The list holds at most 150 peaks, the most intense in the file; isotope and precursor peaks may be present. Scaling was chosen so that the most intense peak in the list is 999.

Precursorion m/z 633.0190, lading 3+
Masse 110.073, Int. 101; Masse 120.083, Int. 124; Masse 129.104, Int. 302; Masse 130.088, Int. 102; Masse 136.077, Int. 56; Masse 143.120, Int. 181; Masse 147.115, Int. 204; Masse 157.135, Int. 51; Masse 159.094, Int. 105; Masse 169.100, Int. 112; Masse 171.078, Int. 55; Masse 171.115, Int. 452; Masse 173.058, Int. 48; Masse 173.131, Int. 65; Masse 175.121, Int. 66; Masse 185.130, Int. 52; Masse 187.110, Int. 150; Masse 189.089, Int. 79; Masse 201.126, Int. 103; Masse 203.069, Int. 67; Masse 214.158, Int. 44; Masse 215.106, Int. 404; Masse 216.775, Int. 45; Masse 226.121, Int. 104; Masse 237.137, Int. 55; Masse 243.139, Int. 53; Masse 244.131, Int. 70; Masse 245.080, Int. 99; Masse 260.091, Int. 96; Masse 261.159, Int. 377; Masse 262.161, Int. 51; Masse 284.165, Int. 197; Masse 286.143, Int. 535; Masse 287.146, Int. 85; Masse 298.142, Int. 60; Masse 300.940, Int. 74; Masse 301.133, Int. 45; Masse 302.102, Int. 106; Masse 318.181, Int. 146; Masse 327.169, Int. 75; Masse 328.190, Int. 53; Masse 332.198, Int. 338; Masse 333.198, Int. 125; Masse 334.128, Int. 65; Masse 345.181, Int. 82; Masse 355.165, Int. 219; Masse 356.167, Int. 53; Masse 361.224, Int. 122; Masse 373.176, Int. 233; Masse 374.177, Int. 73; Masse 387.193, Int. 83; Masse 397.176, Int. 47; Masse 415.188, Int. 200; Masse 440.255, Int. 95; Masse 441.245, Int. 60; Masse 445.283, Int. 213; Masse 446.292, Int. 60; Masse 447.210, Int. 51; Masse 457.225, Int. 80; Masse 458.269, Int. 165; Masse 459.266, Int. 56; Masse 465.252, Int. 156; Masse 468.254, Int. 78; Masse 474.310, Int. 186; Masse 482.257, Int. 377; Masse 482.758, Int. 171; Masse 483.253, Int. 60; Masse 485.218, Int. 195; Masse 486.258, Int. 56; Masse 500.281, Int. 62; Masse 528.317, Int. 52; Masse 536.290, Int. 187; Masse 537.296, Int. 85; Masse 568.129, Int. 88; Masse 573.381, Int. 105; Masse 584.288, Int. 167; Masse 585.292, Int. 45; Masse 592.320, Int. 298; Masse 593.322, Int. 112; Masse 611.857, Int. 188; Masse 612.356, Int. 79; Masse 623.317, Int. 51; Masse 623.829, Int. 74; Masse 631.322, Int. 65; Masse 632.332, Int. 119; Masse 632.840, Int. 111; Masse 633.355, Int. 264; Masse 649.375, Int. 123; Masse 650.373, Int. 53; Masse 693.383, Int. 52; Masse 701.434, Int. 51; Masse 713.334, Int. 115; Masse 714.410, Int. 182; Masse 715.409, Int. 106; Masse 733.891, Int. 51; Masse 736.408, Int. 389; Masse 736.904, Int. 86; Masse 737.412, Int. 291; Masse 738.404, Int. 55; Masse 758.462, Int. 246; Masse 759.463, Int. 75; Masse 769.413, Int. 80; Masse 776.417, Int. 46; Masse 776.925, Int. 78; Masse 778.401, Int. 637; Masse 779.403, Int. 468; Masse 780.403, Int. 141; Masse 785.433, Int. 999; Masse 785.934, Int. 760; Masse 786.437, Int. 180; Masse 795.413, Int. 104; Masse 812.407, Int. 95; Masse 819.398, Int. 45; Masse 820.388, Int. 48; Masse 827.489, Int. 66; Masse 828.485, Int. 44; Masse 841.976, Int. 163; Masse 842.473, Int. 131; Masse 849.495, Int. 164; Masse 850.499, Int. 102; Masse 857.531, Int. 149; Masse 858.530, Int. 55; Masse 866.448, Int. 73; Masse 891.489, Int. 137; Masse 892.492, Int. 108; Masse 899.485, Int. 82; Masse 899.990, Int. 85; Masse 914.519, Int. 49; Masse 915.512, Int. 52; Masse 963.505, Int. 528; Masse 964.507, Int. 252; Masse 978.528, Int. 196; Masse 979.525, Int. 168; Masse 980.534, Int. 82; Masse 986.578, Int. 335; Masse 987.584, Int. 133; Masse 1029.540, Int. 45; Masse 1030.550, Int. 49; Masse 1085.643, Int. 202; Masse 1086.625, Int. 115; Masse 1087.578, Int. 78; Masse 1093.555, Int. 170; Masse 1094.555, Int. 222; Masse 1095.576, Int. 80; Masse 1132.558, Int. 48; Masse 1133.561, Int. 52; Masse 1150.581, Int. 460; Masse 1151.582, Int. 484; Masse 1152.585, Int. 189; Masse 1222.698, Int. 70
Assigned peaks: 110.073: immonium H, 136.077: immonium Y, 175.121: y1, 187.110: a2, 215.106: b2, 328.190: b3, 361.224: y3, 474.310: y4, 485.218: PSYH internal, 573.381: y5, 584.288: PSYHV internal, 585.292: PSYHV internal isotope, 611.857: y11++, 612.356: y11++ isotope, 693.383: y12++, 701.434: y6, 713.334: PSYHVE internal, 758.462: y7, 759.463: y7 isotope, 776.925: y14-NH3++, 785.433: y14++, 785.934: y14++ isotope, 786.437: y14++ 2nd isotope, 812.407: b7, 841.976: y15++, 842.473: y15++ isotope, 857.531: y8, 858.530: y8 isotope, 899.485: y16++, 899.990: y16++ isotope, 986.578: y9, 987.584: y9 isotope, 1085.643: y10, 1222.698: y11
Sequences that fit: {"VDIPSYHVEVGQVISVR": "firm, 99%"}
Modified residues: none
Formula: C85H137N23O26
Backbone bonds with an ion: 14 of 16
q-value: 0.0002
Precursor neutral mass: 1896.035 Da
Apparently also in the isolation window: IGDELSIAFGNK, 2+, precursor 632.34. Ions: 147.115: y1, 171.115: b2, 261.159: y2, 286.143: b3, 318.181: y3, 415.188: b4, 465.252: y4, 536.290: y5, 649.375: y6, 736.408: y7, 849.495: y8, 1150.581: y11

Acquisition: Digested with trypsin. The fragmentation method was HCD, and the measurements were made on Q Exactive HF-X.